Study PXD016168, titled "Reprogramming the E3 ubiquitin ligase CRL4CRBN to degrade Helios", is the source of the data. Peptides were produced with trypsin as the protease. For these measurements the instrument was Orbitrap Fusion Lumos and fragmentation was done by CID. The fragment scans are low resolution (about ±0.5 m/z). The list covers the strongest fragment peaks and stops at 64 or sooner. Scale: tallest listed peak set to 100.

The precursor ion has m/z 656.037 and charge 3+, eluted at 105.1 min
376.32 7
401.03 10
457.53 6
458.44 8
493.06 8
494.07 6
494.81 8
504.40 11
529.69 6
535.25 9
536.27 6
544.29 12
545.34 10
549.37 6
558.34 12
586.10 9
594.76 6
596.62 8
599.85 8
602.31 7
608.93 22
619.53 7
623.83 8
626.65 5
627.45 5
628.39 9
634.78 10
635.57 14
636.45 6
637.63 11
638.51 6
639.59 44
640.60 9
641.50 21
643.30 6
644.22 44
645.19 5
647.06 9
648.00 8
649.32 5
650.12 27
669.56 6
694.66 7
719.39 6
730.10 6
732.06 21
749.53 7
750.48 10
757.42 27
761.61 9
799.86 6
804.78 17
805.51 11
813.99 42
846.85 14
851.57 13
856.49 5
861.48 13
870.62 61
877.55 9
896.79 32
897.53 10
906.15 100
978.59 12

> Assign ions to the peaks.
649.32 y6, 750.48 y7 +T, 851.57 y8 +T, 494.81 y9^2+ +H, 602.31 b4, 749.53 b5 +F, 877.55 b6 +Q, 978.59 b7 +T, 558.34 b8^2+ +H, 608.93 b9^2+ +T, 757.42 b12^2+ +TPV, 813.99 b13^2+ +L, 870.62 b14^2+ +L, 906.15 b15^2+ +A

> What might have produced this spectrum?
(tmt)-TITGFQTHTTPVLLAH
P(correct): 99%

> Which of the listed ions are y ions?
y6, y7, y8 and y9.

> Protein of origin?
26S proteasome non-ATPase regulatory subunit 2 (PSMD2, Q13200), residues 861 to 876.